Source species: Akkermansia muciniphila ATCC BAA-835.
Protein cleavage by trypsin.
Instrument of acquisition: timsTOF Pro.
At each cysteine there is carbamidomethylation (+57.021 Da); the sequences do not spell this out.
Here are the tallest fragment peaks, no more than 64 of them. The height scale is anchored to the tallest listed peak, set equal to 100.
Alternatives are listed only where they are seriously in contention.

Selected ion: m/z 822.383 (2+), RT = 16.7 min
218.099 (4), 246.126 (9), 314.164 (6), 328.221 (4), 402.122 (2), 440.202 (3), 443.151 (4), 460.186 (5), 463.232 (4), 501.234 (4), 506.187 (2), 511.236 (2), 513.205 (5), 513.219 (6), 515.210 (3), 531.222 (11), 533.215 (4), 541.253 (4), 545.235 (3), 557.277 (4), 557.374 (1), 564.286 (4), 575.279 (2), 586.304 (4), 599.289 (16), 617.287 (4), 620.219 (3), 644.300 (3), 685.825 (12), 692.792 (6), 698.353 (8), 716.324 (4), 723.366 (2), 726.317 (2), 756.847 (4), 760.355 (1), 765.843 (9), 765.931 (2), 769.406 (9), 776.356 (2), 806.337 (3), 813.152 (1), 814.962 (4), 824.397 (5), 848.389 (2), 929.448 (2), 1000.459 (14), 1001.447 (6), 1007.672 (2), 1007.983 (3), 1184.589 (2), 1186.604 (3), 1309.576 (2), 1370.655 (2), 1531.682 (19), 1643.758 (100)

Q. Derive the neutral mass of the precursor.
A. Neutral mass = 2 × (m/z − 1.00728) = 1642.751 Da.

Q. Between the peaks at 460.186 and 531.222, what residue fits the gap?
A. The observed gap, 71.036, agrees with the residue mass of alanine (A), 71.037.

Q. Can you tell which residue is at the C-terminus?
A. K, that is, lysine.

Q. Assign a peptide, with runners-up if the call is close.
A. ICGEALACAVHWEK (99%)

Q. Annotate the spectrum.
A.
* 1643.758 = prec+
* 599.289 = y4+
* 1000.459 = y8+
* 685.825 = y12++
* 531.222 = b5+
* 246.126 = a2+
* 765.843 = y13++
* 769.406 = y6+
* 698.353 = y5+
* 513.219 = b5-H2O+
* 460.186 = b4+
* 557.277 = y9++
* 756.847 = y13-H2O++
* 644.300 = b6+
* 929.448 = y7+
* 1370.655 = y12+
* 1184.589 = y10+

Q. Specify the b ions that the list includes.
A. b4, b5 and b6.